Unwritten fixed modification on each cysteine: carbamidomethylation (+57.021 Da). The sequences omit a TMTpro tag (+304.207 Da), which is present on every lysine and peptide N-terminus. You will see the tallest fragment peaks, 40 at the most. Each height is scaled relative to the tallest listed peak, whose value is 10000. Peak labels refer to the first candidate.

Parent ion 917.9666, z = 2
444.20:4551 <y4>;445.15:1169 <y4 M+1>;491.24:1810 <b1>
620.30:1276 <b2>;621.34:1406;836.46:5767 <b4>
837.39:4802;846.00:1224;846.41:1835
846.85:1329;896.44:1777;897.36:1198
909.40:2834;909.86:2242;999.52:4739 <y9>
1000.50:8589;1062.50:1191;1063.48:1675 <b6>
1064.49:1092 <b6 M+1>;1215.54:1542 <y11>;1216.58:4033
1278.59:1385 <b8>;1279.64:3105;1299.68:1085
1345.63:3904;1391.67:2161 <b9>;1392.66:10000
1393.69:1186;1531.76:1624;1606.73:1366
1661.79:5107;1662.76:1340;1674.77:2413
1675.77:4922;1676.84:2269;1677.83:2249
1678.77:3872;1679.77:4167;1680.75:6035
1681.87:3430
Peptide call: WETDLNTNIPGDR (0.99)
Formula: C73[13C]7H124N20[15N]2O27
Theoretical neutral mass: 1833.9182 Da
Precursor error: +0.3 ppm
Intensity explained: 23%
Cleavages seen: 6 of 12
From protein: Beta-lactamase (KY5_5681c, A0A291QG68)
Residues: 178-190
Observed mass: 1833.919 Da
Stretches of unproven order: T3-D4, L5-N6, T7-N8, P10-R13

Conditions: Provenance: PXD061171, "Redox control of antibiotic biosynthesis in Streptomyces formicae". Organism: Streptomyces formicae. Sample conditions: material: whole-cell biomass; medium: SFM agar; time: 5 days growth. The peptides come from proteins digested with trypsin. Instrument and fragmentation method: Orbitrap Eclipse, CID. The fragment scans are low resolution (about ±0.5 m/z).